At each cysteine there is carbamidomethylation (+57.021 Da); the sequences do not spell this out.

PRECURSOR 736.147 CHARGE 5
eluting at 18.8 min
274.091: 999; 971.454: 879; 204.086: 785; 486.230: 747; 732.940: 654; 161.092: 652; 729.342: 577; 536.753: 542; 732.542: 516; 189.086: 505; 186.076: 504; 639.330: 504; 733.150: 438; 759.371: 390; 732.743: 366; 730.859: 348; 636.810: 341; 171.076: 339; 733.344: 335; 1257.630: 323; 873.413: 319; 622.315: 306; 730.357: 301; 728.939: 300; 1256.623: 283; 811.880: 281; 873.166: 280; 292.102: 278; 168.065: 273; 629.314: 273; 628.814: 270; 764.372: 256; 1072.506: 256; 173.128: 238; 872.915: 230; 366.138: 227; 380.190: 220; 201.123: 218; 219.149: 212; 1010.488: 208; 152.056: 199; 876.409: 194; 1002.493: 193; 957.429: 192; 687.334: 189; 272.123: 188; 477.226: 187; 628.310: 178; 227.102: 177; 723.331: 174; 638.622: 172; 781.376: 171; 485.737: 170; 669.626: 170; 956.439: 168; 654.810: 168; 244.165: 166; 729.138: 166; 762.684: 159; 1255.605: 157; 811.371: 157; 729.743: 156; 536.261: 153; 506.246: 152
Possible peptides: {"TSTSLHSHTSSTHHPEVTSTSTTSITPN[+0.9840]HTSTGTR": 0.55}
Marked peaks: 161.09 = a2; 171.08 = b2-H2O; 189.09 = b2; 272.12 = b3-H2O; 380.19 = y7++; 477.23 = y9-H2O++; 486.23 = y9++; 536.75 = y10++; 622.32 = y6; 636.81 = y12++; 687.33 = y13++; 729.34 = y14-NH3++; 732.54 = prec-H2O^5; 732.74 = prec-NH3^5; 732.94 = prec-NH3^5 M+1; 759.37 = y7; 781.38 = y15++; 971.45 = y9; 1072.51 = y10

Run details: Protease used: trypsin. Fragmentation was done with HCD.